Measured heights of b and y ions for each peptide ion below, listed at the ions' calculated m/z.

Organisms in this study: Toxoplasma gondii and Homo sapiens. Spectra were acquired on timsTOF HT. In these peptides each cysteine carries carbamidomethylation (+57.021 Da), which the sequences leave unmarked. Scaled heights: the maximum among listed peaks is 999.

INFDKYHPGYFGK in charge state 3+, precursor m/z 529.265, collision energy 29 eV
mz:334.674 ab:793 "y6^2"; mz:391.198 ab:682 "b6^2"; mz:403.203 ab:507 "y7^2"; mz:514.266 ab:491 "y4"; mz:548.782 ab:999 "y9^2"; mz:571.287 ab:523 "y5"; mz:606.296 ab:650 "y10^2"; mz:668.340 ab:619 "y6"
mz:679.830 ab:809 "y11^2"; mz:736.852 ab:555 "y12^2"; mz:781.388 ab:380 "b6"; mz:805.399 ab:602 "y7"

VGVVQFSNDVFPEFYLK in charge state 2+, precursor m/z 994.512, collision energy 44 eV
mz:256.166 ab:904 "b3"; mz:260.197 ab:690 "y2"; mz:355.234 ab:714 "b4"; mz:483.293 ab:833 "b5"; mz:630.361 ab:999 "b6"; mz:796.424 ab:975 "y6"; mz:1042.561 ab:595 "y8"; mz:1045.531 ab:690 "b10"
mz:1358.663 ab:880 "y11"